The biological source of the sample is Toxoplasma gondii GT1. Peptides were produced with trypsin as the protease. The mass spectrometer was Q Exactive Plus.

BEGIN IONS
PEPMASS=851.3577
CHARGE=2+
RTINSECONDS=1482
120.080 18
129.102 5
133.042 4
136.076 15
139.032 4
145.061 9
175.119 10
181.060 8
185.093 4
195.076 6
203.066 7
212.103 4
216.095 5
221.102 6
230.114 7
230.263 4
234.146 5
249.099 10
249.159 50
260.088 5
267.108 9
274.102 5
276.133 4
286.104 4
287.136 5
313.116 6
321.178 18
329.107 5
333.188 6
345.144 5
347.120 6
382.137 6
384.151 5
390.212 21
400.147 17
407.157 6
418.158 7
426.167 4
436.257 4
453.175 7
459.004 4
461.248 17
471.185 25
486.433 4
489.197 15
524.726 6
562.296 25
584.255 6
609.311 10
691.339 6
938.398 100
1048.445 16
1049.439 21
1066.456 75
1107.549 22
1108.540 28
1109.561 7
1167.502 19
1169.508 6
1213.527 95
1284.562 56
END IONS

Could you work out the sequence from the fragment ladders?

Since the precursor at m/z 851.3577 has charge 2+, its neutral mass is 1700.701 Da.

Reading from the C-terminal end, the y series starts at water plus a proton (19.018):
y1 175.119: +156.101 = R
y3 333.188: +158.069 = a mass that would fit A + S, or G + T
y4 390.212: +57.024 = G
y5 461.248: +71.036 = A
y6 562.296: +101.048 = T
y7 691.339: +129.043 = E
y9 938.398: +247.059 = a mass that would fit C(+57.02) + S
y10 1066.456: +128.058 = Q
y11 1213.527: +147.071 = F
y12 1284.562: +71.035 = A
From the last y ion to the whole peptide (MH+): 417.15 = a gap, left open

Reading the b ions from the N-terminus, with a proton (1.007) as the start:
b2 145.061: +144.054 = a mass that would fit G + S
b3 260.088: +115.027 = D
b4 347.120: +87.032 = S
b5 418.158: +71.038 = A
b6 489.197: +71.039 = A

Putting the steps together: (144.054 Da)DSAAFQ(247.059 Da)ETAG(158.069 Da)R. This is not a full sequence.

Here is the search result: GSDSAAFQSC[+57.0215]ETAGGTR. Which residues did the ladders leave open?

GS accounts for the 144.054 gap (calc. 144.053).
SC[+57.0215] accounts for the 247.059 gap (calc. 247.063).
GT accounts for the 158.069 gap (calc. 158.069).
Peptide mass: 1700.706 Da (calculated).

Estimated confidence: 99%
Peak labels:
immonium F 120.080
immonium C(cam) 133.042
b2 145.061
y1 175.119
int SD 203.066
int SAA-H2O 212.103
int SAA 230.114
b3 260.088
int DSA 274.102
int FQ 276.133
int TAGG 287.136
b4-H2O 329.107
y3 333.188
b4 347.120
y4 390.212
b5-H2O 400.147
b5 418.158
y5 461.248
b6-H2O 471.185
b6 489.197
y10-H2O^2 524.726
y6 562.296
y7 691.339
y9 938.398
y10-H2O 1048.445
y10-NH3 1049.439
y10 1066.456
y11 1213.527
y12 1284.562